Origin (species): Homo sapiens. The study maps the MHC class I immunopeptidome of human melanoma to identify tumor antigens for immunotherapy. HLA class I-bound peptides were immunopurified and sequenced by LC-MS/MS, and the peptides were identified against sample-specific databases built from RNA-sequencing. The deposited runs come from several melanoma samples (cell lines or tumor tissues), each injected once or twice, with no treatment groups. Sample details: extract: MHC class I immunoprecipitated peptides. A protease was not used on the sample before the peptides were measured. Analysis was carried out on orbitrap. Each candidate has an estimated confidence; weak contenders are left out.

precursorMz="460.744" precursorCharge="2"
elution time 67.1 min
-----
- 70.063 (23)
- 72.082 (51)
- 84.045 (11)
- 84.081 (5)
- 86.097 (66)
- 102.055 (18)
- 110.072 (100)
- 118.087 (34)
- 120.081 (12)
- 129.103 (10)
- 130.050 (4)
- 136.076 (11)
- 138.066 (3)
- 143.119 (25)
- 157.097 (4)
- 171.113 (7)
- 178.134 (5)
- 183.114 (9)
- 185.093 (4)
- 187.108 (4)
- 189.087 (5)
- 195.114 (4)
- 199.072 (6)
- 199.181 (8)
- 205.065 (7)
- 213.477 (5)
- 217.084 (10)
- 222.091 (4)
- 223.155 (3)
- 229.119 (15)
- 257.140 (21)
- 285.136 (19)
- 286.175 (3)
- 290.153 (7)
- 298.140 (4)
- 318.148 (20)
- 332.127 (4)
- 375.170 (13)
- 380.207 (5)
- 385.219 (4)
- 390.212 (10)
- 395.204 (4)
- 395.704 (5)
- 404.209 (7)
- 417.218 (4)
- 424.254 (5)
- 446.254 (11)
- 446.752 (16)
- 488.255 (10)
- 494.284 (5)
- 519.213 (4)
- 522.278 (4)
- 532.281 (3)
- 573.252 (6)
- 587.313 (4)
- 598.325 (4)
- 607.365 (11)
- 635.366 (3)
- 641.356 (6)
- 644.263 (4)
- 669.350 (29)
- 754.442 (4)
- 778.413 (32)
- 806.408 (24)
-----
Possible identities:
  AVM[Oxidation]GIVSEV, probability 0.99
Mods: oxidation on M3
Molecular formula: C39H69N9O14S
Share of listed intensity explained: 36%
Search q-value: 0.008
From protein: Cytoplasmic dynein 1 heavy chain 1 (DYNC1H1, Q14204)
Position in protein: 1039-1047
Organism: Homo sapiens
Fragment assignments:
-----
- 70.063 (23) <?>
- 72.082 (51) <imm V>
- 84.045 (11) <imm E-H2O>
- 84.081 (5) <?>
- 86.097 (66) <imm L/I>
- 102.055 (18) <imm E>
- 110.072 (100) <?>
- 118.087 (34) <y1>
- 120.081 (12) <?>
- 129.103 (10) <?>
- 130.050 (4) <?>
- 136.076 (11) <?>
- 138.066 (3) <?>
- 143.119 (25) <a2>
- 157.097 (4) <?>
- 171.113 (7) <b2>
- 178.134 (5) <?>
- 183.114 (9) <?>
- 185.093 (4) <?>
- 187.108 (4) <?>
- 189.087 (5) <?>
- 195.114 (4) <?>
- 199.072 (6) <?>
- 199.181 (8) <?>
- 205.065 (7) <?>
- 213.477 (5) <?>
- 217.084 (10) <?>
- 222.091 (4) <?>
- 223.155 (3) <?>
- 229.119 (15) <y2-H2O>
- 257.140 (21) <?>
- 285.136 (19) <?>
- 286.175 (3) <?>
- 290.153 (7) <a3>
- 298.140 (4) <?>
- 318.148 (20) <b3>
- 332.127 (4) <?>
- 375.170 (13) <b4>
- 380.207 (5) <?>
- 385.219 (4) <?>
- 390.212 (10) <?>
- 395.204 (4) <?>
- 395.704 (5) <?>
- 404.209 (7) <?>
- 417.218 (4) <int(VM[Oxidation]GI)>
- 424.254 (5) <b5-CH4SO>
- 446.254 (11) <?>
- 446.752 (16) <?>
- 488.255 (10) <b5>
- 494.284 (5) <?>
- 519.213 (4) <?>
- 522.278 (4) <?>
- 532.281 (3) <?>
- 573.252 (6) <?>
- 587.313 (4) <?>
- 598.325 (4) <?>
- 607.365 (11) <?>
- 635.366 (3) <?>
- 641.356 (6) <?>
- 644.263 (4) <?>
- 669.350 (29) <?>
- 754.442 (4) <?>
- 778.413 (32) <?>
- 806.408 (24) <?>
-----